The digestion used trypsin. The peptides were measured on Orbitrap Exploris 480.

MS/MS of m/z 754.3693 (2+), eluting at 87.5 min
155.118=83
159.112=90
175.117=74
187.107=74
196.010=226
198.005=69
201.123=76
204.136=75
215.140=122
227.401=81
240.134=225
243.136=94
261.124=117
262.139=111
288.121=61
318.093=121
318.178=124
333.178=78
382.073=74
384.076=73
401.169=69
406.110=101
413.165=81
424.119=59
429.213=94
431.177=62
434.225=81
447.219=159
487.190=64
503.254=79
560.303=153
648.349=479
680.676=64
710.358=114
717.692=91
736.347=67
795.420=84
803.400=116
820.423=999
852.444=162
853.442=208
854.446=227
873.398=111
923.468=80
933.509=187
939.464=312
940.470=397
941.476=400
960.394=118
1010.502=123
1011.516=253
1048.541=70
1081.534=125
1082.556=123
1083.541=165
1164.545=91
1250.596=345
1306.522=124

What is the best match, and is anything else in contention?
ASVSDDLPYLENGK (prob. 99%)

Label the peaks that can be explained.
y7 = 820.423; y11 = 1250.596; b3-H2O = 240.134; y8 = 933.509; y4 = 447.219; y5 = 560.303; y3 = 318.178; int. SDD = 318.093; y7-NH3 = 803.400; y4-H2O = 429.213; int. PYLE = 503.254; y2 = 204.136; y2-NH3 = 187.107; y9 = 1048.541; int. SDDL = 431.177

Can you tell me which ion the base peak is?
m/z 820.423 is labelled y7, which refers to the last 7 residues (PYLENGK), charge 1+.